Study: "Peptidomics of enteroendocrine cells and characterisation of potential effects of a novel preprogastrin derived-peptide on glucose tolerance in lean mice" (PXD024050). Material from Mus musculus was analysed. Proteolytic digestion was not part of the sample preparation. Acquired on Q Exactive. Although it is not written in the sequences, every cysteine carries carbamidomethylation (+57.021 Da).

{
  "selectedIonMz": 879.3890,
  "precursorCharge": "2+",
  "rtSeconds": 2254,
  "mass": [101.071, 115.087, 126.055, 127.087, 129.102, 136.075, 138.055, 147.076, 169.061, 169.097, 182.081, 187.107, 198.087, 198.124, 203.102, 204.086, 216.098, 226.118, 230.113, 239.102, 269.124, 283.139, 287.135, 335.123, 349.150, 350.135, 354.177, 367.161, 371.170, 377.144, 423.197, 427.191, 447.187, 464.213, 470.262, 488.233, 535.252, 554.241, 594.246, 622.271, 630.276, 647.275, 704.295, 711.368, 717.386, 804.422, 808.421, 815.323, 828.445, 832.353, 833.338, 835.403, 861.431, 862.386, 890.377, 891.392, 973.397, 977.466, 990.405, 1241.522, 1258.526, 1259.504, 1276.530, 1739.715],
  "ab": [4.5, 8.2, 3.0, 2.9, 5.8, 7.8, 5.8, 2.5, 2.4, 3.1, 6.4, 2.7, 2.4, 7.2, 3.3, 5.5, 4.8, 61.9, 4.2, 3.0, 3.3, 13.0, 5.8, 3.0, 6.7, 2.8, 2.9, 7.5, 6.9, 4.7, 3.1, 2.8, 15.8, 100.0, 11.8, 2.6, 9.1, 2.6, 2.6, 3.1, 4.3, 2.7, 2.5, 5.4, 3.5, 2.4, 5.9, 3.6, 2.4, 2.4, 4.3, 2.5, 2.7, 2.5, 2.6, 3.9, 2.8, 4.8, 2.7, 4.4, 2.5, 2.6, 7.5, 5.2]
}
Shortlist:
- GQTQNTGYGTQSAPQGY (99%)
Modified residues: none
Neutral mass: 1756.763 Da
What each peak is: 101.071 = imm Q, 136.075 = imm Y, 169.061 = b_2-NH3, 169.097 = int AP, 182.081 = y_1, 198.087 = int NT-H2O, 198.124 = int PQ-CO, 216.098 = int NT, 226.118 = int PQ, 230.113 = int QT, 239.102 = y_2, 269.124 = b_3-H2O, 283.139 = int PQG, 287.135 = b_3, 349.150 = y_3-H2O, 350.135 = y_3-NH3, 354.177 = int APQG, 367.161 = y_3, 447.187 = y_4-NH3, 464.213 = y_4, 535.252 = y_5, 630.276 = b_6, 832.353 = b_8-H2O, 833.338 = b_8-NH3, 891.392 = y_9-NH3